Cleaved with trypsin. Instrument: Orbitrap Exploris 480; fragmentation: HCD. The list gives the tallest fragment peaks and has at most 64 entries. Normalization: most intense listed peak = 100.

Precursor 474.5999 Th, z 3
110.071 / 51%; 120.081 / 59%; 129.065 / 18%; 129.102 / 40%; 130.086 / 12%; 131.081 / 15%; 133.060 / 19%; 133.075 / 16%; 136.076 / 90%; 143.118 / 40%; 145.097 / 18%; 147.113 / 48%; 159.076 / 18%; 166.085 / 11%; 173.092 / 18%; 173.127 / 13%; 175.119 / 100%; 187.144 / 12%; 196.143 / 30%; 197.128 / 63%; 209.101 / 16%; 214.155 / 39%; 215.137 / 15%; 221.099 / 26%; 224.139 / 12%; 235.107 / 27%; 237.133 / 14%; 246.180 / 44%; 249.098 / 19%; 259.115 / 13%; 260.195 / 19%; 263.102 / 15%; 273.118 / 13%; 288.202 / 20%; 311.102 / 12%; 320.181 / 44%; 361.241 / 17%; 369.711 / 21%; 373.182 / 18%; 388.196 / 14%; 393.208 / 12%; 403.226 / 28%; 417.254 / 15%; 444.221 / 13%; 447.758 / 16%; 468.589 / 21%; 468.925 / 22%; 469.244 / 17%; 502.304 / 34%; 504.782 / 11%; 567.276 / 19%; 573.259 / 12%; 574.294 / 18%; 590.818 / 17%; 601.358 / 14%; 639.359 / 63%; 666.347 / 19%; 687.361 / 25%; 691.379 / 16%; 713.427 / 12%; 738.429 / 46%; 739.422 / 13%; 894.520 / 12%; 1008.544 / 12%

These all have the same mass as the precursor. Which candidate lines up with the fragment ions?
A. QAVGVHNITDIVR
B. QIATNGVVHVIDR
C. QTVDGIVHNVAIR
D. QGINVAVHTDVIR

Option B. Compare the matched b and y ions: 2 for A, 12 for B, 2 for C and 3 for D.

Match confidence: 99%
Peaks accounted for:
* 110.071 = Imm-H
* 175.119 = y1
* 214.155 = a2
* 224.139 = b2-H2O
* 273.118 = y2-NH3
* 320.181 = y5^2
* 369.711 = y6^2
* 403.226 = y3
* 447.758 = y8^2
* 468.589 = precursor-H2O^3
* 468.925 = precursor-NH3^3
* 502.304 = y4
* 504.782 = y9^2
* 590.818 = y11^2
* 639.359 = y5
* 666.347 = b7-H2O
* 738.429 = y6
* 894.520 = y8
* 1008.544 = y9